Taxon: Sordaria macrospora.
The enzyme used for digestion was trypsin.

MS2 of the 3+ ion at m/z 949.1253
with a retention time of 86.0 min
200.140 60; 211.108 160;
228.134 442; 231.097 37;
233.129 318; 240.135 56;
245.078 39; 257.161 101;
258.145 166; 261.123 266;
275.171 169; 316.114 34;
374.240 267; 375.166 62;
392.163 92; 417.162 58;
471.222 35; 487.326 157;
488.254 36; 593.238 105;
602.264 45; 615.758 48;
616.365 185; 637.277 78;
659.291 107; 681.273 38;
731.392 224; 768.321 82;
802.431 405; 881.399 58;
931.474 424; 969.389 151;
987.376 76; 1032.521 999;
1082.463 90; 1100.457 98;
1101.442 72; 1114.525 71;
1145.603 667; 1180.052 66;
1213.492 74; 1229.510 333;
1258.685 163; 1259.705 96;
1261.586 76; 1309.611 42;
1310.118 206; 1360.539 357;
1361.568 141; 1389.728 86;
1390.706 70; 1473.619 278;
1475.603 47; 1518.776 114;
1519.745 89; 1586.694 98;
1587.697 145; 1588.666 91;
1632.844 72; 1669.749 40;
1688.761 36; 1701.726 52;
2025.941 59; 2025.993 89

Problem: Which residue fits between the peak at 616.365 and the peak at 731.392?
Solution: The residue mass of aspartate (D) is 115.027, which matches the gap of 115.027.

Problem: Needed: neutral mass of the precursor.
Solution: Computed: 2844.354 Da. Method: (m/z − 1.00728) × 3.

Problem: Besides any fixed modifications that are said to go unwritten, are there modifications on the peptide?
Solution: Yes, as follows: carbamidomethylation on C9.

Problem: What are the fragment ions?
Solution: 275.171 y2 +QK | 374.240 y3 +V | 487.326 y4 +I | 616.365 y5 +E | 731.392 y6 +D | 802.431 y7 +A | 931.474 y8 +E | 1032.521 y9 +T | 1145.603 y10 +L | 1258.685 y11 +I | 1389.728 y12 +M | 1518.776 y13 +E | 2025.993 y17 | 1309.611 y22^2 | 228.134 b2 +IN | 488.254 b4 +PY | 257.161 y2-H2O | 258.145 y2-NH3 | 211.108 b2-NH3 | 471.222 b4-NH3 | 602.264 b5-NH3 | 2025.941 b17-H2O | 200.140 a2 | 231.097 TE internal | 233.129 PY-CO internal | 245.078 DE internal | 261.123 PY internal | 316.114 EAD internal | 375.166 NPY internal | 392.163 PYM internal | 417.162 TEAD internal | 593.238 PYMSN internal | 637.277 PC(cam)HIE internal | 768.321 PC(cam)HIEM internal

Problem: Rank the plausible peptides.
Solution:
- INPYMSNPC(cam)HIEMILTEADEIVQK (prob. 99%)

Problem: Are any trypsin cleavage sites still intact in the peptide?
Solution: None were missed.

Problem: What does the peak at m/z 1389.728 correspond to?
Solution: The peak at m/z 1389.728 belongs to y12, i.e. the last 12 residues (MILTEADEIVQK), charge 1+.